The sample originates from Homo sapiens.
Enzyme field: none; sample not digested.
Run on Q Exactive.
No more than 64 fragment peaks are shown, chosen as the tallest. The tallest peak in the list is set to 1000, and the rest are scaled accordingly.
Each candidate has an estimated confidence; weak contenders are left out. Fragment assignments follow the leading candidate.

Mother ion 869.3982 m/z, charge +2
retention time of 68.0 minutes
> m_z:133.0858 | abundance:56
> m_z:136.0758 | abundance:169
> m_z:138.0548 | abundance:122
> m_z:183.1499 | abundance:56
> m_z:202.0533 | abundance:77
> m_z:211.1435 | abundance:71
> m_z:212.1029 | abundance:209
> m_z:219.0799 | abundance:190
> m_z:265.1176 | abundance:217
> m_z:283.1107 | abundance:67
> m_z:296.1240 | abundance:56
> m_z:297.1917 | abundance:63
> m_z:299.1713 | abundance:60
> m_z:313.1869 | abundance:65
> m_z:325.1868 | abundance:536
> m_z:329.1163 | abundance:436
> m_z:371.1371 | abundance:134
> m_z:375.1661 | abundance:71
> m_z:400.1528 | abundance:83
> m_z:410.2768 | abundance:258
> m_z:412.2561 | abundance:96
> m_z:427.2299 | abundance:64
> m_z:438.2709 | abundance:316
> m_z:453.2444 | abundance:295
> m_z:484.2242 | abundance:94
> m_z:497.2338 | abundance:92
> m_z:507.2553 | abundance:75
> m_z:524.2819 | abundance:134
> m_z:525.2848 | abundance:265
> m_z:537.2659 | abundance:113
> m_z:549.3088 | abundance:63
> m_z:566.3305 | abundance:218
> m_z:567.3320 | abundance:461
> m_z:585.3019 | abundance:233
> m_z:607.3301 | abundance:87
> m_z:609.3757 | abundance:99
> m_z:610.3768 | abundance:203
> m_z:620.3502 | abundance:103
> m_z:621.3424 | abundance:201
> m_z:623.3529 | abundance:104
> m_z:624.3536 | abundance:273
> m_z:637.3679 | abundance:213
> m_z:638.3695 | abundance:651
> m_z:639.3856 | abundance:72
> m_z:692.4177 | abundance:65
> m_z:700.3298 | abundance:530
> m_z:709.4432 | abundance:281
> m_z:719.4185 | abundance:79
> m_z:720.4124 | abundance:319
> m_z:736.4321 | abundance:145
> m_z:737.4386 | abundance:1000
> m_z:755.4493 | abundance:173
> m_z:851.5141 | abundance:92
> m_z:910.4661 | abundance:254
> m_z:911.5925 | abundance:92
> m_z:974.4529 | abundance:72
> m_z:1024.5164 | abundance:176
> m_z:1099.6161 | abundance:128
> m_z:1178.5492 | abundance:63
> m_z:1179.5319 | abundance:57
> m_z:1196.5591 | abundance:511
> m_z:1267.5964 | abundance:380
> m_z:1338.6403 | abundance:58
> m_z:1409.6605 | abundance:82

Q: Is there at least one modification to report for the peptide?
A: Yes, modified as follows: oxidation on M15.

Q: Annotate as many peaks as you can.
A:
- y2, 329.1163
- y3, 400.1528
- b3, 375.1661
- b5, 585.3019
- b6, 700.3298
- b8, 910.4661
- b9, 1024.5164
- b11, 1196.5591
- b12, 1267.5964
- b13, 1338.6403
- b14, 1409.6605
- y2-CH4SO, 265.1176
- y10-CH4SO, 974.4529
- b11-H2O, 1178.5492
- b11-NH3, 1179.5319
- internal-NPI, 325.1868
- internal-PLNGD, 497.2338
- internal-PNPID, 537.2659
- immonium Y, 136.0758

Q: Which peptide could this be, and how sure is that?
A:
#1 YPNPIDPLNGDAAAM(+15.99)Y (0.99)

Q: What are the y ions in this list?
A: y2 and y3.